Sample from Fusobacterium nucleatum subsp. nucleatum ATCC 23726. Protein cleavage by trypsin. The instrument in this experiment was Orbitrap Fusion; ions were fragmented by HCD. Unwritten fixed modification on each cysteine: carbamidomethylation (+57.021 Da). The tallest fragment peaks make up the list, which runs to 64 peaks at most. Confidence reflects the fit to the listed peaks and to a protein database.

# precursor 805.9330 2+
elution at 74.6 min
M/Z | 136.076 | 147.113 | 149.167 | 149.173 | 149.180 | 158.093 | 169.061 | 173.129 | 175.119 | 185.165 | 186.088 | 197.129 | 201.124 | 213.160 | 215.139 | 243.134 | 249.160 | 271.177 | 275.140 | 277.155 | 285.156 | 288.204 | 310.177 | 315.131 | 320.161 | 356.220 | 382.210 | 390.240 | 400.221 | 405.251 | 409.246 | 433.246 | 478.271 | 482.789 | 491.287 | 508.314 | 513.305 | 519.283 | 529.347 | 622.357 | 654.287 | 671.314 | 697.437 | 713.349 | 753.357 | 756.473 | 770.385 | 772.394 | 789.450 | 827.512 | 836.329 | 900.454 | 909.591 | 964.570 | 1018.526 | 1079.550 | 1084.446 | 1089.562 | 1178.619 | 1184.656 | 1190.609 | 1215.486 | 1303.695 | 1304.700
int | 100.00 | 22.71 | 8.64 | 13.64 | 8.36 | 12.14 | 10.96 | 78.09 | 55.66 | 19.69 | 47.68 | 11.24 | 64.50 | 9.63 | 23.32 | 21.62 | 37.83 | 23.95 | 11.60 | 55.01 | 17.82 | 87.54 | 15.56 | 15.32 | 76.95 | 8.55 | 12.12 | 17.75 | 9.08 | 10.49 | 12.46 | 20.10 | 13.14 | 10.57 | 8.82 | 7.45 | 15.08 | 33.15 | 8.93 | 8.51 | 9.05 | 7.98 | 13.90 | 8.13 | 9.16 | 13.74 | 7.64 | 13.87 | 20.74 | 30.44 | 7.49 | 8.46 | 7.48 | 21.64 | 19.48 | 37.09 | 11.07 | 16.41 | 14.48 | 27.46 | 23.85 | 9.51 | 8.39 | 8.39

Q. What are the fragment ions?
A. y1 +K (147.113) | y2 +Y (310.177) | y3 +V (409.246) | y4 +V (508.314) | y5 +N (622.357) | y10 (1079.550) | y11 +V (1178.619) | b3 +GVY (320.161) | b4 +L (433.246) | y4-17 (491.287) | b8-18 (772.394) | a4 (405.251) | imm Y (136.076)

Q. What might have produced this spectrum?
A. GVYLVGNSAQNVVYK (very strong, 99%)
Another precursor seems to contribute: GQVLMTFDDDETNK/2 at m/z 806.86, with b2 (186.088) | b3 (285.156) | y7 (836.329) | y9 (1084.446) | y10 (1215.486)